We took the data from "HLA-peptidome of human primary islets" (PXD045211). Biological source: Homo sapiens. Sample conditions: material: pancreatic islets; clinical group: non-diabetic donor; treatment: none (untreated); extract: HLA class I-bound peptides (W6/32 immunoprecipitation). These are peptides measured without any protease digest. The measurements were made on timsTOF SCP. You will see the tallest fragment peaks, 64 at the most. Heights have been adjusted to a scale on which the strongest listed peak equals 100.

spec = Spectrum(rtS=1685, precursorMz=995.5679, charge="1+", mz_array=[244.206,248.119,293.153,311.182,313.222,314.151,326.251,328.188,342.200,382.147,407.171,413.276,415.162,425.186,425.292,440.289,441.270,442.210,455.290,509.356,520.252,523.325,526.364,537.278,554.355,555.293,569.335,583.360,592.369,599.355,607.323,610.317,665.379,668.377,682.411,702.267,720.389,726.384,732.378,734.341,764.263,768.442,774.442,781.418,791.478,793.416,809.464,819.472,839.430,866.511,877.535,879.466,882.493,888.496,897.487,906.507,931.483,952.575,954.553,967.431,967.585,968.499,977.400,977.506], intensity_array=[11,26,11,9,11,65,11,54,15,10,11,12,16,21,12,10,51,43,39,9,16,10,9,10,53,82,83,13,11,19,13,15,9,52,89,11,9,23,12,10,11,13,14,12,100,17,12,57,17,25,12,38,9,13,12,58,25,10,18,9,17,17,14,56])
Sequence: VEVILQHSA
Certainty: 0.99
Not ruled out: none in contention
Chemical formula: C44H74N12O14; Calculated monoisotopic mass: 994.5447 Da; Explained intensity: 55%; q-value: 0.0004; Species: Homo sapiens; Neutral mass: 994.561 Da; Residues whose order the peaks leave open: V1-V3
Annotation: {"y3": 314.151, "b3": 328.188, "EVI internal": 342.200, "a4": 413.276, "y4-NH3": 425.186, "b4": 441.270, "y4": 442.210, "EVIL internal": 455.290, "a5": 526.364, "y5-H2O": 537.278, "b5": 554.355, "y5": 555.293, "b6-NH3": 665.379, "y6": 668.377, "b6": 682.411, "a7": 791.478, "b7": 819.472, "y8-NH3": 879.466, "b8-H2O": 888.496, "b8": 906.507}